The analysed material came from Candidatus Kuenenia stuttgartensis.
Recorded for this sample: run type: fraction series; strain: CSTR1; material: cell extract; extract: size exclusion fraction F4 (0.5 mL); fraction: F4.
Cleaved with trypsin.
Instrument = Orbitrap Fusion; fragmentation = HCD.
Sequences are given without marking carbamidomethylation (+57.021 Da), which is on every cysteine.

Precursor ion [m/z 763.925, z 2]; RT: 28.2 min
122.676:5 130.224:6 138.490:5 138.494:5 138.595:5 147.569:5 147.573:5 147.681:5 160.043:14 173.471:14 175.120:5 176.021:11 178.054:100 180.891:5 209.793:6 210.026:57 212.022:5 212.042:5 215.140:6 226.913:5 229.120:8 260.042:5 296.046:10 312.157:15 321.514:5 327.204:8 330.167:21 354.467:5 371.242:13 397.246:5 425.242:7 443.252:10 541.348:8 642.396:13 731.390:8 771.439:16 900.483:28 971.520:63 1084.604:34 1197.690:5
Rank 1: LDTLLAEETGLPVR - 0.99
Molecular formula: C67H115N17O23 | Calculated monoisotopic mass: 1525.8352 Da | Matched intensity: 45% | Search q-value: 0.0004 | Source protein: Cell shape-determining protein MreB (mreB, Q1PZZ1) | Organism: Kuenenia stuttgartiensis | Measured neutral mass: 1525.835 Da | Order not shown by the fragments: L1-D2, G10-L11, P12-V13
Explained peaks: y1 (175.12) | internal TL (215.14) | b2 (229.12) | b3-H2O (312.16) | b3 (330.17) | y3 (371.24) | b4-H2O (425.24) | b4 (443.25) | y5 (541.35) | y6 (642.40) | y7 (771.44) | y8 (900.48) | y9 (971.52) | y10 (1084.60) | y11 (1197.69)